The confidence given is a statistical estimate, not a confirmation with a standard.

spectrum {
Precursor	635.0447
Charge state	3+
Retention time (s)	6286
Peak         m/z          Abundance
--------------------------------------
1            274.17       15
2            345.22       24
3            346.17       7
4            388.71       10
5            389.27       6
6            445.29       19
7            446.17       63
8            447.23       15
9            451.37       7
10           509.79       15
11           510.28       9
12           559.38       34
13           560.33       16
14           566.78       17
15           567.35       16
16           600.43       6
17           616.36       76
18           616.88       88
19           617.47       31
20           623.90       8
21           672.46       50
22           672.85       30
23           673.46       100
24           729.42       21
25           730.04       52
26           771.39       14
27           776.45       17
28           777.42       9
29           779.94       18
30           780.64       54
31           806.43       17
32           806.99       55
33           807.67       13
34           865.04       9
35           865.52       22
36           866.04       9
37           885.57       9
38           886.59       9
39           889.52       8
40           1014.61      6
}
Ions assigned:
y2	274.17
y3	345.22
b5 2+	388.71
b6 2+	445.29
y4	446.17
y4 M+1	447.23
b7 2+	509.79
y5	559.38
y5 M+1	560.33
b8 2+	566.78
b9 2+	616.36
y6	672.46
b10 2+	672.85
b11 2+	729.42
b5	776.45
b5 M+1	777.42
b12 2+	779.94
b13-H2O 2+	806.43
b14 2+	865.04
y8	885.57
b6	889.52
y9	1014.61
Best hit: (tmtpro)-IGTEALENVLLTAVR - very strong, 99%
Mods: a TMTpro tag on the N-terminus
Mass error: +0.6 ppm
Share of listed intensity explained: 50%
Bond coverage: 10 of 14
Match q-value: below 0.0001
Source protein: Tetratricopeptide repeat family (KY5_6582, A0A291QIG9)
Position in protein: 596-610
Order not fixed by the main ion series: I1-A5

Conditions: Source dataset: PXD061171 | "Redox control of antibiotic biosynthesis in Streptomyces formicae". Sample source (organism): Streptomyces formicae. The peptides come from proteins digested with trypsin. Data were collected with CID fragmentation on Orbitrap Eclipse. Fragment m/z values are accurate only to about 0.5.